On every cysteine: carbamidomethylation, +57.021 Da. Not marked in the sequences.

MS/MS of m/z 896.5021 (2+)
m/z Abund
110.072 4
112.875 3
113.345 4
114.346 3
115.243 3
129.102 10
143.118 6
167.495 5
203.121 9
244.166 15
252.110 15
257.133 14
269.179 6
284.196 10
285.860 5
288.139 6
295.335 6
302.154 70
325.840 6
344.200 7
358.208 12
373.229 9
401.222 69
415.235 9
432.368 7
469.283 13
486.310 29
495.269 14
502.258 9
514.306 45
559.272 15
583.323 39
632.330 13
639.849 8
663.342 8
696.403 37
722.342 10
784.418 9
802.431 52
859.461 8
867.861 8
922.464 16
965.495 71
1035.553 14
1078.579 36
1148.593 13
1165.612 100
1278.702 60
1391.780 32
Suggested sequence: GIMVLLSIYGLHHNPK (confidence 0.99)
PTMs: none; Theoretical neutral mass: 1790.9865 Da; Bonds covered: 11 of 15
Fragment assignments: 110.072 -> immonium H, 129.102 -> y1-H2O, 143.118 -> a2, 244.166 -> y2, 252.110 -> int(HN), 302.154 -> b3, 344.200 -> int(IMV), 358.208 -> y3, 373.229 -> a4, 401.222 -> b4, 486.310 -> a5, 495.269 -> y4, 514.306 -> b5, 632.330 -> y5, 639.849 -> y11 2+, 696.403 -> y12 2+, 802.431 -> y7, 965.495 -> y8, 1078.579 -> y9, 1148.593 -> y10-NH3, 1165.612 -> y10, 1278.702 -> y11, 1391.780 -> y12

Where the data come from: Organism(s): Homo sapiens. The protease used was trypsin. The peptide ions were fragmented by HCD.